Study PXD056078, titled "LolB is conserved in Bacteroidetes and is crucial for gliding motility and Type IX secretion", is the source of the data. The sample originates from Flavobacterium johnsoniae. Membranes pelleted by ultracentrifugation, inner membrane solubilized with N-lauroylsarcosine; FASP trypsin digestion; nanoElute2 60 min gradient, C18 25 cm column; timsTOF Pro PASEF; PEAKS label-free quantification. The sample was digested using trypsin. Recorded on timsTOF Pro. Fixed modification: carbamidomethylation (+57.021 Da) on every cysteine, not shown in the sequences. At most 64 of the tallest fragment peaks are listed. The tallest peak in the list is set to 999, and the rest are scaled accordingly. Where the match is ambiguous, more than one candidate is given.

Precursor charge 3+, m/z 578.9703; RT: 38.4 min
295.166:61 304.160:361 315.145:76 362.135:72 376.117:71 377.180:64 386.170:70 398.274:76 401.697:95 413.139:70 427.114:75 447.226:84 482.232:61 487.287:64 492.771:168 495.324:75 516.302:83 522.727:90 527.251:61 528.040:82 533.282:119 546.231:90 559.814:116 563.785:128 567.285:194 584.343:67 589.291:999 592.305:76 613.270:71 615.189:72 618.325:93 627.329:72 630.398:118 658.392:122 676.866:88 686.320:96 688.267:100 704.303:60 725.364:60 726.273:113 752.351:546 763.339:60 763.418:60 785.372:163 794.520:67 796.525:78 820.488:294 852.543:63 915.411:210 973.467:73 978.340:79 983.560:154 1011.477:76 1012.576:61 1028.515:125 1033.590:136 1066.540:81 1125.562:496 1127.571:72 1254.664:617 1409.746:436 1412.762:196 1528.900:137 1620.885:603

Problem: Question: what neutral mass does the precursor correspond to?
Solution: It is 1733.889 Da, since (m/z − 1.00728) × 3 gives that value.

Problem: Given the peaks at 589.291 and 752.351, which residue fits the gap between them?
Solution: Here the gap is 163.060, a match for tyrosine (Y) with its residue mass of 163.063.

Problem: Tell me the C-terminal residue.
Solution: R, arginine.

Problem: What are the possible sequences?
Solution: DPIGVKPLYYGLDER [99%]

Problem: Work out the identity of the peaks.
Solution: 589.29 [y5], 752.35 [y6], 1125.56 [y9], 1409.75 [y12], 304.16 [y2], 820.49 [b8], 915.41 [y7], 983.56 [b9], 1028.52 [y8], 618.33 [y10-H2O^2], 676.87 [y11^2], 1011.48 [y8-NH3], 398.27 [internal-IGVK], 627.33 [y10^2]

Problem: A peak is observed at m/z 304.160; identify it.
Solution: The peak at m/z 304.160 is the ion y2, which here means the last 2 residues (ER), charge 1+.